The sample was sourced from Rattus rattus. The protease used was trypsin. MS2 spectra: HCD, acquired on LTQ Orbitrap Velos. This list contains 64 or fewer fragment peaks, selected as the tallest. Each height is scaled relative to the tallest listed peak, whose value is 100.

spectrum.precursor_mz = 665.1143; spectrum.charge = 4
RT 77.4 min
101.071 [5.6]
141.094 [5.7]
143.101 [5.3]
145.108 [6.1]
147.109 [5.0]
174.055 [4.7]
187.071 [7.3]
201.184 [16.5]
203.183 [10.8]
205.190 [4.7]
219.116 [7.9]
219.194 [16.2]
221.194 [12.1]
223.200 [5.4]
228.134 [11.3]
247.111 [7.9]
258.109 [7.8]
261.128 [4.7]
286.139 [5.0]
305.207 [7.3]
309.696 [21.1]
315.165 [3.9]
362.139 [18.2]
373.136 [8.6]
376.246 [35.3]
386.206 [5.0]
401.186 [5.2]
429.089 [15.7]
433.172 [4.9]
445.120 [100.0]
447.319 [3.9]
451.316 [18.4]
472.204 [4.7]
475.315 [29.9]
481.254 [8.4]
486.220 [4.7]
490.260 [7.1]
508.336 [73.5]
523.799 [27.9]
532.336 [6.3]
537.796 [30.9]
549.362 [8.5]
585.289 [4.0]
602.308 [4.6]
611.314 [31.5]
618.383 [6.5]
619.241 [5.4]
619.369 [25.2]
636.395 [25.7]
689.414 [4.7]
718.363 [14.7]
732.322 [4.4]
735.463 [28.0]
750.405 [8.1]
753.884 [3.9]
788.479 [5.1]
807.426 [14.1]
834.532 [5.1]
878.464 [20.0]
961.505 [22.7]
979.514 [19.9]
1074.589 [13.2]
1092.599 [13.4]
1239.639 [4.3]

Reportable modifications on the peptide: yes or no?
Yes, the peptide has an iTRAQ 8-plex tag on the N-terminus, dioxidation on W4, oxidation on M9 and an iTRAQ 8-plex tag on K20.

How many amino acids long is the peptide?
The peptide is 20 residues long.

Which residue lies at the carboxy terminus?
That is lysine (K).

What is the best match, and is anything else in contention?
(itraq8)-AVGW(diox)GATIM(ox)VDAADLVVQGK(itraq8) (90%)

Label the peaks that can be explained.
m/z 101.071: immonium Q
m/z 187.071: DA internal
m/z 219.116: M(ox)V-CO internal
m/z 228.134: VQ internal
m/z 247.111: M(ox)V internal
m/z 258.109: DAA internal
m/z 261.128: IM(ox) internal
m/z 286.139: VDA internal
m/z 305.207: tag ion
m/z 362.139: M(ox)VD internal
m/z 373.136: DAAD internal
m/z 376.246: b1
m/z 433.172: M(ox)VDA internal
m/z 447.319: a2
m/z 451.316: y1
m/z 475.315: b2
m/z 508.336: y2
m/z 532.336: b3
m/z 618.383: y3-H2O
m/z 619.369: y3-NH3
m/z 636.395: y3
m/z 735.463: y4
m/z 750.405: b4
m/z 807.426: b5
m/z 834.532: y5
m/z 878.464: b6
m/z 961.505: b7-H2O
m/z 979.514: b7
m/z 1074.589: b8-H2O
m/z 1092.599: b8
m/z 1239.639: b9

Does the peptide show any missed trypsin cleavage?
Zero missed sites.